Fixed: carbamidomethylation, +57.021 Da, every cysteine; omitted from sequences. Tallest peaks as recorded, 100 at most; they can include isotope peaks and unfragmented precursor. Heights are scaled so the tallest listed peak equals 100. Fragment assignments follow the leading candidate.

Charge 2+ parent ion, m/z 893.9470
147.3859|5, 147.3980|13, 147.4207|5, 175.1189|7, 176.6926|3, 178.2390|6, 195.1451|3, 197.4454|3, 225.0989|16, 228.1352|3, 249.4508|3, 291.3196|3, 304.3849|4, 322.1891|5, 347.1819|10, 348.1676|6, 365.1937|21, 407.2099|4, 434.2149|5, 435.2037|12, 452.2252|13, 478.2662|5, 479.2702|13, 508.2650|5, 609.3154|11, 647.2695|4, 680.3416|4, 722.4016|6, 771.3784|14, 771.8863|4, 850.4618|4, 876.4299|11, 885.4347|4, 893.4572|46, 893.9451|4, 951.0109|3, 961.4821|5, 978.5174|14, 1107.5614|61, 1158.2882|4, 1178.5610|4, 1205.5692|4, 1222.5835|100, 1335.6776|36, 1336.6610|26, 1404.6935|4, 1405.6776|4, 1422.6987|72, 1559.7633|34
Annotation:
| m/z | ion |
|---|---|
| 1222.5835 | y9 |
| 1422.6987 | y11 |
| 1107.5614 | y8 |
| 1335.6776 | y10 |
| 1559.7633 | y12 |
| 365.1937 | b3 |
| 225.0989 | internal-HS |
| 978.5174 | y7 |
| 771.3784 | y12-H2O^2+ |
| 452.2252 | b4 |
| 435.2037 | b4-NH3 |
| 609.3154 | y4 |
| 347.1819 | b3-H2O |
| 175.1189 | y1 |
| 348.1676 | b3-NH3 |
| 722.4016 | y5 |
| 322.1891 | y2 |
| 508.2650 | y3 |
| 434.2149 | b4-H2O |
| 961.4821 | y7-NH3 |
| 1405.6776 | y11-NH3 |
| 893.9451 | prec^2+ |
| 771.8863 | y12-H2O^2+ M+1 |
| 680.3416 | b6 |
| 1404.6935 | y11-H2O |
| 1205.5692 | y9-NH3 |
| 850.4618 | y6 |
| 885.4347 | prec-NH3^2+ |
| 228.1352 | b2 |
Rank 1: LNHSLN[+0.9840]EQQITWFR, high
Modified residues: deamidation on N6 | Theoretical neutral mass: 1785.8798 Da | Precursor error: -0.2 ppm | Backbone bonds with an ion: 12 of 13 | Organism: Trichoplusia ni | Stretches of unproven order: L1-N2

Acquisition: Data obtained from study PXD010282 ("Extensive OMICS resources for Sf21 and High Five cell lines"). Organisms in this study: Spodoptera frugiperda and Trichoplusia ni. Experimental condition: strain: High Five; material: cells; extract: tryptic peptides, high pH reversed-phase prefractionated; method: MaxQuant Andromeda peak list, HCD FTMS. Cleavage enzyme: trypsin. The software merged each recognised isotope cluster into one peak at charge 1.